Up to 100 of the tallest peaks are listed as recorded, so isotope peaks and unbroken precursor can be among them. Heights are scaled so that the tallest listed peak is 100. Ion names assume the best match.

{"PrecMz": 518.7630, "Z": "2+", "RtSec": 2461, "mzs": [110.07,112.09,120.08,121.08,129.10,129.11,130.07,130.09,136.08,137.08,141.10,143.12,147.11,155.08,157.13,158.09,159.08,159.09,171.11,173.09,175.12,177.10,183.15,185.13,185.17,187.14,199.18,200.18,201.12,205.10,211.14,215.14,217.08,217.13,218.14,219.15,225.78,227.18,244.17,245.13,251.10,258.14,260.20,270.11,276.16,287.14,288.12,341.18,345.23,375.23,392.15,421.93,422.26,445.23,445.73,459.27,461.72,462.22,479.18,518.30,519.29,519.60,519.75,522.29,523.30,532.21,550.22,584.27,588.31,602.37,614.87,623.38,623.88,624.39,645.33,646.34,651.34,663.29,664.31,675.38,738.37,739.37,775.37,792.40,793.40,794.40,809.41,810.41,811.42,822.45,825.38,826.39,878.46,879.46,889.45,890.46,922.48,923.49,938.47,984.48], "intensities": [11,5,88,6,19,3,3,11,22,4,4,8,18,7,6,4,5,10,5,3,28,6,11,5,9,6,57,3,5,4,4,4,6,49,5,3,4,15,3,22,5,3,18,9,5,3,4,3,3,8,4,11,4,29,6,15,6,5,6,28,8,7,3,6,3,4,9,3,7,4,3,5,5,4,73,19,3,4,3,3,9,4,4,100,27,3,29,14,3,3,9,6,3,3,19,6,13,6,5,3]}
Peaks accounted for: y7+ = 792.40; F immonium = 120.08; y6+ = 645.33; a2+ = 217.13; y8++ = 445.23; y1+ = 175.12; y7+ iso1 = 793.40; b2+ = 245.13; y8+ = 889.45; y6+ iso1 = 646.34; y4+ = 459.27; int LG-CO = 143.12; y5+ = 588.31; int FG-CO = 177.10; y8++ iso1 = 445.73; F immonium iso1 = 121.08; y8+ iso1 = 890.46; a2+ iso1 = 218.14; R-NH3 immonium = 112.09; int LG = 171.11; y1-NH3+ = 158.09; int FG = 205.10; y7-NH3+ = 775.37; y3+ = 345.23; R immonium = 129.11
Rank 1: FPFGENLGR (prob. 99%)
PTMs: none | Chemical formula: C48H69N13O13 | Matched intensity: 49% | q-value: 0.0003 | Residues the ladder does not order: L7-G8
Likely co-fragmented peptide: ILASEFDIK (2+, m/z 518.29): y1+ = 147.11; b2+ = 227.18; y2+ = 260.20; y3+ = 375.23; y4+ = 522.29; y5+ = 651.34; y6+ = 738.37; y7+ = 809.41

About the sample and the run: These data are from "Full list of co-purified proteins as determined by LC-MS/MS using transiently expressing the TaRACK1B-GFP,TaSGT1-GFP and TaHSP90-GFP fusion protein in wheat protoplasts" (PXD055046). Taxon: Triticum aestivum. GFP-tagged wheat proteins TaRACK1B, TaSGT1 and TaHSP90 were transiently expressed in wheat protoplasts and immunoprecipitated to identify their co-purifying interacting proteins by LC-MS/MS. Each run holds the pull-down of one bait protein. Recorded for this sample: material: protoplasts; genotype: transient expression of TaSGT1-GFP; treatment: bait TaSGT1-GFP; time: 16 h after transfection; extract: immunoprecipitation eluate. Proteins were cut into peptides with trypsin. Fragmentation type: HCD.